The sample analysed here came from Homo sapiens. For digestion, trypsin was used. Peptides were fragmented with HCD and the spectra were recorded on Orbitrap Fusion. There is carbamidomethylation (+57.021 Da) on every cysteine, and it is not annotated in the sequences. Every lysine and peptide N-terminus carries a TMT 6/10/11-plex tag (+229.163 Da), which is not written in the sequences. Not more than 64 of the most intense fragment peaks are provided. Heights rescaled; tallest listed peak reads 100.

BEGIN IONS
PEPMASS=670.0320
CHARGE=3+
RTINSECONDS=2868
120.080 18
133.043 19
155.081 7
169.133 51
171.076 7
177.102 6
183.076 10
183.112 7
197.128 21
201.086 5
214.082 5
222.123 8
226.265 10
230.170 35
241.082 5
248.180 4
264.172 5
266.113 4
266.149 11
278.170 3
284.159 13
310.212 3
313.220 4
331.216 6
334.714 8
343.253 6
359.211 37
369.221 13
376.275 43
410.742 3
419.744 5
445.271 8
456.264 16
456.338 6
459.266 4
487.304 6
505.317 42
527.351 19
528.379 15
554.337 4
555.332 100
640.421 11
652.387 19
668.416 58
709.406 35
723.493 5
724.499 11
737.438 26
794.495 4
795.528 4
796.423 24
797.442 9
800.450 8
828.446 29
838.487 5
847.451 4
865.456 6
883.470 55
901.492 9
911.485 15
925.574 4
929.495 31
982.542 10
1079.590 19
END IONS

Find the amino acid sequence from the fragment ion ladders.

Precursor record: m/z 670.0320 | charge 3+ | neutral mass 2007.074 Da.

From a start of water plus a proton (19.018), the y ions read from the C-terminal end:
y1 376.275: +357.257 = K(+229.16)
y2 505.317: +129.042 = E
y3 652.387: +147.070 = F
y4 709.406: +57.019 = G
y6 883.470: +174.064 = maybe S + S
y7 982.542: +99.072 = V
y8 1079.590: +97.048 = P
From the final y ion to the full peptide (MH+): 928.49 = a stretch of undetermined residues

Start at 1.007 (a proton) and follow the b series from the N-terminus:
b1 359.211: +358.204 = E with the terminal +229.16
b2 456.264: +97.053 = P
b3 555.332: +99.068 = V
b4 668.416: +113.084 = L/I
b5 828.446: +160.030 = C(+57.02)
b6 929.495: +101.049 = T

Reading, N- to C-terminus: EPVLCTPV[174.064 Da]GFEK (unresolved stretches are given as masses). Each L may be isoleucine.

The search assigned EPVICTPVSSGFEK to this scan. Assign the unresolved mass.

174.064 = SS (calculated 174.064)
Whole peptide: calculated 2007.075 Da, measured 2007.074.

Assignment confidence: firm
Peak identities:
| m/z | ion |
|---|---|
| 120.08 | immonium F |
| 133.04 | immonium C(cam) |
| 169.13 | int. PV-CO |
| 197.13 | int. PV |
| 230.17 | cleaved tag |
| 266.15 | int. PVS-H2O |
| 284.16 | int. PVS |
| 310.21 | int. PVI |
| 331.22 | a1 |
| 359.21 | b1 |
| 376.28 | y1 |
| 456.26 | b2 |
| 487.30 | y2-H2O |
| 505.32 | y2 |
| 555.33 | b3 |
| 640.42 | a4 |
| 652.39 | y3 |
| 668.42 | b4 |
| 709.41 | y4 |
| 800.45 | a5 |
| 828.45 | b5 |
| 865.46 | y6-H2O |
| 883.47 | y6 |
| 911.49 | b6-H2O |
| 929.50 | b6 |
| 982.54 | y7 |
| 1079.59 | y8 |